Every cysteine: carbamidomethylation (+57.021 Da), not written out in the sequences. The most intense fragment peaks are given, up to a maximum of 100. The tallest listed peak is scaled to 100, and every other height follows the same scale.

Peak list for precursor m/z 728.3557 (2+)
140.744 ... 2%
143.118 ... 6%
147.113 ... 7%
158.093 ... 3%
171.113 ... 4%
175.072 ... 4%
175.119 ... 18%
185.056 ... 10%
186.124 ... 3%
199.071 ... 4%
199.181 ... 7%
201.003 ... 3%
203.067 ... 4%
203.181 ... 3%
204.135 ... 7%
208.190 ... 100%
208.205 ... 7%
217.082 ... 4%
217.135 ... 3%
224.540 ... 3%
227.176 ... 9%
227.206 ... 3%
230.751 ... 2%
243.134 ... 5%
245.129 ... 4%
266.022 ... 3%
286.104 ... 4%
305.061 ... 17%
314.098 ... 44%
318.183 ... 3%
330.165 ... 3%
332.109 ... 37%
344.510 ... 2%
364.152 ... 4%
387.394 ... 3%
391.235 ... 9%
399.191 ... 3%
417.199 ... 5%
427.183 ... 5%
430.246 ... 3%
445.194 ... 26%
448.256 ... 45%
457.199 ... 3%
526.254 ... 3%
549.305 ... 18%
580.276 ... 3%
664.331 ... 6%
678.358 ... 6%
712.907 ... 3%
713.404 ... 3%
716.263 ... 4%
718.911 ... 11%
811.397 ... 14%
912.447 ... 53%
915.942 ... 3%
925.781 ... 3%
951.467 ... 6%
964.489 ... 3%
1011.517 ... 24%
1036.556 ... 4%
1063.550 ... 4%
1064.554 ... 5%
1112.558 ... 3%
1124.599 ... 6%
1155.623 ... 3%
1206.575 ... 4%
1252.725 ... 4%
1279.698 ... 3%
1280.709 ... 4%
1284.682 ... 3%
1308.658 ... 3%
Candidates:
- DSELVTFDTPFGK	99%
Molecular formula: C66H98N14O23
Monoisotopic mass: 1454.6929 Da
Matched intensity: 54%
Bond coverage: 10 of 12
Protein: Vascular non-inflammatory molecule 3 (Vnn3, Q9QZ25)
Position in protein: 194-206
Peak labels: y_1 = 147.113, a_2 = 175.072, b_2-H2O = 185.056, y_2-H2O = 186.124, int(SE-H2O) = 199.071, b_2 = 203.067, y_2 = 204.135, int(SE) = 217.082, int(PF-CO) = 217.135, int(EL) = 243.134, int(PF) = 245.129, b_3-H2O = 314.098, int(SEL) = 330.165, b_3 = 332.109, int(TFD) = 364.152, a_4 = 417.199, b_4-H2O = 427.183, y_4-H2O = 430.246, b_4 = 445.194, y_4 = 448.256, b_5-H2O = 526.254, y_5 = 549.305, y_6 = 664.331, y_7 = 811.397, y_8 = 912.447, y_9 = 1011.517, y_10 = 1124.599

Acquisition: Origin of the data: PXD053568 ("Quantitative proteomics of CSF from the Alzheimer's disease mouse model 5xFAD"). Sample origin: Mus musculus. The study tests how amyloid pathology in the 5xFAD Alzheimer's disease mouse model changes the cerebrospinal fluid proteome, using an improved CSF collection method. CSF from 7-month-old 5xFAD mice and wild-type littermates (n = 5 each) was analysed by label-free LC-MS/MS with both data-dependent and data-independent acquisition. Conditions of this sample: material: cerebrospinal fluid. Protein digestion was performed with trypsin. The measurements used Q Exactive HF as the mass spectrometer and HCD for fragmentation.